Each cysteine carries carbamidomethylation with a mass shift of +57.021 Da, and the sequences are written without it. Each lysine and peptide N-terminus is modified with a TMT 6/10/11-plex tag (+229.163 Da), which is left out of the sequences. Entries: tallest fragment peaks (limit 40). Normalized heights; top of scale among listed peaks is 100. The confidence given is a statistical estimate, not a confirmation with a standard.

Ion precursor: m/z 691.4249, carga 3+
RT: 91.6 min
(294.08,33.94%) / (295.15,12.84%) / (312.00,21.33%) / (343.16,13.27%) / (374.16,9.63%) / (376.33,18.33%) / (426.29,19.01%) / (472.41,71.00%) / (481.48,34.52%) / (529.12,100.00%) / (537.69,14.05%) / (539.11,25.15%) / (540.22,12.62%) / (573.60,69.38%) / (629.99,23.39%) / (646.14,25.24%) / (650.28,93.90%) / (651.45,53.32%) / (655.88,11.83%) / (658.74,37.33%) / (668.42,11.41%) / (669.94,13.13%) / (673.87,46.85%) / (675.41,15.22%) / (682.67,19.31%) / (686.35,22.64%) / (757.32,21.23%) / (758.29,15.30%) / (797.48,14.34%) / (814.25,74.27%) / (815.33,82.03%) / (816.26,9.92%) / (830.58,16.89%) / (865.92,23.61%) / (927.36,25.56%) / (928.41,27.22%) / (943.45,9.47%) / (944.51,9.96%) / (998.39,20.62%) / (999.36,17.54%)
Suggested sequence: LPPLPLTLALGAFLNHR (confident, 99%)
Calculated mass: 2071.2509 Da | Error: +0.9 ppm | Bonds covered: 9 of 16 | Taxon: Homo sapiens | Measured neutral mass: 2071.253 Da
Interpreted peaks: y2 (312.00), y4 (539.11), y5 (686.35), y6 (757.32), y7 (814.25), y8 (927.36), y9 (998.39), y16++ (865.92), b1 (343.16), b4 (650.28), b8++ (537.69), b9++ (573.60), b10++ (629.99), b11++ (658.74), y2-H2O (294.08), b7-H2O (943.45)

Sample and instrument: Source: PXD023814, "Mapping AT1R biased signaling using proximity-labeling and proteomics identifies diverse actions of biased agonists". Organism of origin: Homo sapiens. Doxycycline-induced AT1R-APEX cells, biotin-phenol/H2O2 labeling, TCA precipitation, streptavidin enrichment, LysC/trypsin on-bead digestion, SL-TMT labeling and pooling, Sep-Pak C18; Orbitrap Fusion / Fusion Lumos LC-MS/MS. Conditions of this sample: material: cells (streptavidin-enriched proximity-labeled proteins); genotype: doxycycline-inducible AT1R-APEX overexpression; extract: biotin-streptavidin enrichment; method: TMT multiplexed labeling, Orbitrap. The digesting enzyme was trypsin. Fragment ions were generated by CID. Fragment masses are of low resolution, good to about 0.5 m/z.